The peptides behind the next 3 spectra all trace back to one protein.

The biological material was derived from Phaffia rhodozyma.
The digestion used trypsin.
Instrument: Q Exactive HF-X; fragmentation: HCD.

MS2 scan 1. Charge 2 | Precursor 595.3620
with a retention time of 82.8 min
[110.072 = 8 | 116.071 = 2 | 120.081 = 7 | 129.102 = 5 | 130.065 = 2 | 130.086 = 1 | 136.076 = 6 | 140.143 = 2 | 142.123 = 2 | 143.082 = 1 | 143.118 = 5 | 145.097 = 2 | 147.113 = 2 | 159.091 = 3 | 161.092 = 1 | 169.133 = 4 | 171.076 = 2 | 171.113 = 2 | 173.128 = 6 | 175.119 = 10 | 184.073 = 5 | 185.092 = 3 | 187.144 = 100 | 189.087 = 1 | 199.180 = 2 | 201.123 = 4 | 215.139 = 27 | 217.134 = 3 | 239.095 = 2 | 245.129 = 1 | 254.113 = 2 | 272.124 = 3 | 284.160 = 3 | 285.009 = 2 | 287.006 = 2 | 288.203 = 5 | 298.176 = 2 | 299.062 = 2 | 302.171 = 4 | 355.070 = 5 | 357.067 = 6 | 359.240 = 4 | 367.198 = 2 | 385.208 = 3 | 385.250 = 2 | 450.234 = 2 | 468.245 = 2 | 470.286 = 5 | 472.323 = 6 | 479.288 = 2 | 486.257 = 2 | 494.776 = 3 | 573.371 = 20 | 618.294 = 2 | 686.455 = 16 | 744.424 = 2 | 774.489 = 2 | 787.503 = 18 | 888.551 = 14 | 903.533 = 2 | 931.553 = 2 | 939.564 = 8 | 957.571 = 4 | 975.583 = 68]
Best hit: TLSTTLTLAIR
Est. probability: 99%
Peak identities: 161.092 -> internal-ST-28; 171.076 -> internal-ST-18; 173.128 -> internal-LS-28; 175.119 -> y1; 187.144 -> a2; 189.087 -> internal-ST; 201.123 -> internal-LS; 215.139 -> b2; 284.160 -> b3-18; 288.203 -> y2; 302.171 -> b3; 359.240 -> y3; 385.208 -> b4-18; 385.250 -> y7-18^2+; 472.323 -> y4; 479.288 -> y9-18^2+; 486.257 -> b5-18; 573.371 -> y5; 686.455 -> y6; 787.503 -> y7; 888.551 -> y8; 957.571 -> y9-18; 975.583 -> y9

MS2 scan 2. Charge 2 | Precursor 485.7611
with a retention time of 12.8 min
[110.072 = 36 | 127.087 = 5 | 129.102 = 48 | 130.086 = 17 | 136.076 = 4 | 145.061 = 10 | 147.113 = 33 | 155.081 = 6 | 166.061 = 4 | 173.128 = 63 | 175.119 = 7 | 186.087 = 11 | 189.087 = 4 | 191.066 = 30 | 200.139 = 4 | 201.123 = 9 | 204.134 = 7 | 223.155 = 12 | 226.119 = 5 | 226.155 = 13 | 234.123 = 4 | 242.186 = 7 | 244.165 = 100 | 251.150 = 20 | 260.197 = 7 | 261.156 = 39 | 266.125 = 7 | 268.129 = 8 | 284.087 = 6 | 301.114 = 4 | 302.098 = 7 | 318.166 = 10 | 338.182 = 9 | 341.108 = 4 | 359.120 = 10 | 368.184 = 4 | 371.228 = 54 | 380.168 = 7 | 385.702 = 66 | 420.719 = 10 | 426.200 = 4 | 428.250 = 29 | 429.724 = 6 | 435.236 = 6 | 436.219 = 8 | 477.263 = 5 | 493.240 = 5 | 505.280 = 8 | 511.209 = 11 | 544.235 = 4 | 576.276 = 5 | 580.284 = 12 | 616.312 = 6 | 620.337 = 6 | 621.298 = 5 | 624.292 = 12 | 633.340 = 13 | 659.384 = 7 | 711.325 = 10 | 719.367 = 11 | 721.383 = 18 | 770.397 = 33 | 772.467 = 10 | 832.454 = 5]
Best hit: TVHQNMLK
Est. probability: 99%
Peak identities: 110.072 -> immonium H; 129.102 -> y1-18; 130.086 -> y1-17; 147.113 -> y1; 173.128 -> a2; 201.123 -> b2; 242.186 -> y2-18; 260.197 -> y2; 338.182 -> b3; 380.168 -> internal-HQN; 385.702 -> y6^2+; 435.236 -> y7^2+; 505.280 -> y4; 511.209 -> internal-HQNM; 580.284 -> b5; 616.312 -> y5-17; 633.340 -> y5; 711.325 -> b6; 770.397 -> y6

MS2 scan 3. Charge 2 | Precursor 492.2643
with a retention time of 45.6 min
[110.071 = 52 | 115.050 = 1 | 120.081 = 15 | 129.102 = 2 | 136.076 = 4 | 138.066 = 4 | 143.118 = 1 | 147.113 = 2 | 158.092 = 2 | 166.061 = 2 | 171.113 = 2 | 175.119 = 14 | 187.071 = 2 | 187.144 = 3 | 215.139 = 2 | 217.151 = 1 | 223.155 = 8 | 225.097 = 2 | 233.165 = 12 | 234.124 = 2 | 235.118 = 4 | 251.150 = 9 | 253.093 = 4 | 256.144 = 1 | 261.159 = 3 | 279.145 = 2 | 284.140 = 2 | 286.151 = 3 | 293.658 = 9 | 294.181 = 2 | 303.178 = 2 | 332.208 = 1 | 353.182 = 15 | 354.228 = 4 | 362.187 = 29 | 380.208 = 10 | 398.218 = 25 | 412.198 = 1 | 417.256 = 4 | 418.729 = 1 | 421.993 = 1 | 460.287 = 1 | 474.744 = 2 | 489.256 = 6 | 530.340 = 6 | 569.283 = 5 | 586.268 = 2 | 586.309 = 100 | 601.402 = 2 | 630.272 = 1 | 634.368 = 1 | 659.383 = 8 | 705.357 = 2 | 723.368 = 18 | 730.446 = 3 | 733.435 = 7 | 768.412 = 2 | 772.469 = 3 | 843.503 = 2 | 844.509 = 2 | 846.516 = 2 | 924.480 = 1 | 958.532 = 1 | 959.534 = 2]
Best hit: FLHPWQR
Est. probability: 99%
Peak identities: 110.071 -> immonium H; 120.081 -> immonium F; 158.092 -> y1-17; 175.119 -> y1; 223.155 -> internal-LH-28; 233.165 -> a2; 235.118 -> internal-HP; 251.150 -> internal-LH; 256.144 -> internal-PW-28; 261.159 -> b2; 284.140 -> internal-PW; 286.151 -> y2-17; 293.658 -> y4^2+; 303.178 -> y2; 362.187 -> y5^2+; 380.208 -> b3-18; 398.218 -> b3; 412.198 -> internal-PWQ; 418.729 -> y6^2+; 489.256 -> y3; 569.283 -> y4-17; 586.309 -> y4; 723.368 -> y5

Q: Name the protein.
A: BAR domain-containing family (A0A0F7SNC3).

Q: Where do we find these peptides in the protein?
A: TVHQNMLK (68-75), FLHPWQR (186-192), TLSTTLTLAIR (193-203).

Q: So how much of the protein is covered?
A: Covered residues: 26/309 (8%).